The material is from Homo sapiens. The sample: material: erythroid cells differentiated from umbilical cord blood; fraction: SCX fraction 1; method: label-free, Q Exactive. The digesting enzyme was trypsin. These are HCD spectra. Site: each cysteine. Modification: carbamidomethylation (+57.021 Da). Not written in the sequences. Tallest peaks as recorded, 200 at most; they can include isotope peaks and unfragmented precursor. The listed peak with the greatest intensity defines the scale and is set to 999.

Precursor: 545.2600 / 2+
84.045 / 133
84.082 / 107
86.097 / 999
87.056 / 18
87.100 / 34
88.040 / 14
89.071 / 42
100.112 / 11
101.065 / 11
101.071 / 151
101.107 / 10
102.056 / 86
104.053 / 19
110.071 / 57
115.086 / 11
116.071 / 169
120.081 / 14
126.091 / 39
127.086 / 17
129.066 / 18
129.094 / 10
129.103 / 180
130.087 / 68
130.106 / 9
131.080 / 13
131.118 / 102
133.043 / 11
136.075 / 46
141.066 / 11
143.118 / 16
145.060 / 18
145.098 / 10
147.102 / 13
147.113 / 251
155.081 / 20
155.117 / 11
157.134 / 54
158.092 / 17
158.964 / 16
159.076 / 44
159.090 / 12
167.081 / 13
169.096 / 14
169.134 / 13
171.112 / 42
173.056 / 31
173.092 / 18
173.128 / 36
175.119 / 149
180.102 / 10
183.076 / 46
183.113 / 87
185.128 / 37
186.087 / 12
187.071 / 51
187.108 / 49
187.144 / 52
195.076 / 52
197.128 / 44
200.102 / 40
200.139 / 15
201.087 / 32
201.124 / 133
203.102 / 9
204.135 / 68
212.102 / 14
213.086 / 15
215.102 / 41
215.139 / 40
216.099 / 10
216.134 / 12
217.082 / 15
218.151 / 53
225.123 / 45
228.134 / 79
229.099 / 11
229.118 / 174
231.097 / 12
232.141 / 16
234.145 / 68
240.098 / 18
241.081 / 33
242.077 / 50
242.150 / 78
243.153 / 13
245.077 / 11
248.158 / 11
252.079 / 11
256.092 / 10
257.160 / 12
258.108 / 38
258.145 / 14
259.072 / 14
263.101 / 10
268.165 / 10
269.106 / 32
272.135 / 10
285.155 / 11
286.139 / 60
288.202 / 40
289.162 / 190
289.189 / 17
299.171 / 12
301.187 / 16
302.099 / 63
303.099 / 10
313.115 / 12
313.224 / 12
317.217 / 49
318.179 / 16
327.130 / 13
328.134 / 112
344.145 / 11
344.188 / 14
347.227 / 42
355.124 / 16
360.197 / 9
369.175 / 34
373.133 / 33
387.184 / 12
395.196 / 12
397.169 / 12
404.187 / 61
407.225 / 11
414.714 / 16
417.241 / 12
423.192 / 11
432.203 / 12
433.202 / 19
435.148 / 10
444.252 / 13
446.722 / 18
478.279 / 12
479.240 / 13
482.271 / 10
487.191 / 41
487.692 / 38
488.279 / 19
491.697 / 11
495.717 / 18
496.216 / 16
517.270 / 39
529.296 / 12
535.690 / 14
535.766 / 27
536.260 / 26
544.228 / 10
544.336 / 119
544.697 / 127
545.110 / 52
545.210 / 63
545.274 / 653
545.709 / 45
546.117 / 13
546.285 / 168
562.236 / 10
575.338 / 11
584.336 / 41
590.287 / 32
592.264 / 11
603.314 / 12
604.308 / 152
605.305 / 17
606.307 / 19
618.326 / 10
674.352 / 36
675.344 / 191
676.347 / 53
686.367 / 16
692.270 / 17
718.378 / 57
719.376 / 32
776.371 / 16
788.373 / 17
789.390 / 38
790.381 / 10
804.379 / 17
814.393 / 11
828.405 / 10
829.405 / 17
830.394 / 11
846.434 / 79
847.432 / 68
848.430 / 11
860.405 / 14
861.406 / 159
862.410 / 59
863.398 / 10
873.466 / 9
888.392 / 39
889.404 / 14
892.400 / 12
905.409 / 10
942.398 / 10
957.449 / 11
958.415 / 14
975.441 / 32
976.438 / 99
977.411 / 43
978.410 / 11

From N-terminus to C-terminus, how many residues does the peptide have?
Residues: 10.

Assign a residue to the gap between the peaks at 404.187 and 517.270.
Delta = 113.083; match: leucine or isoleucine (L/I) (residue mass 113.084).

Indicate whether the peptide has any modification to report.
Yes, list deamidation on N8.

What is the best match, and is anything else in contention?
LDGEASIN[+0.9840]NR
Certainty: 0.90
Competing matches: LDGEASINN[+0.9840]R (0.05)
Localization is not certain.

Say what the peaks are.
86.097 is Imm-L/I | 675.344 is y6 | 289.162 is y2 | 229.118 is b2 | 861.406 is y8 | 604.308 is y5 | 175.119 is y1 | 201.124 is a2 | 84.045 is Imm-E-H2O | 976.438 is y9 | 102.056 is Imm-E | 302.099 is int(DGE) | 404.187 is y3 | 286.139 is b3 | 862.410 is y8 isotope | 676.347 is y6 isotope | 517.270 is y4 | 258.108 is int(GEA) | 87.100 is Imm-L/I isotope | 373.133 is int(DGEA) | 536.260 is parent-H2O(2+) | 87.056 is Imm-N | 240.098 is int(GEA-H2O) | 804.379 is y7 | 158.092 is y1-NH3 | 88.040 is Imm-D | 258.145 is a3 | 958.415 is y9-H2O | 387.184 is int(ASIN[+0.9840]) | 397.169 is b4-H2O | 272.135 is y2-NH3 | 303.099 is int(DGE) isotope

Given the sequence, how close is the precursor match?
We calculate m/z 545.2622, so the error is -4.0 ppm.

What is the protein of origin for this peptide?
Activator of 90 kDa heat shock protein ATPase homolog 1 (AHSA1, O95433), residues 64 to 73.

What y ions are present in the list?
y1, y2, y3, y4, y5, y6, y7, y8 and y9.

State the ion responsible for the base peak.
m/z 86.097 represents Imm-L/I, namely the immonium ion of leucine or isoleucine.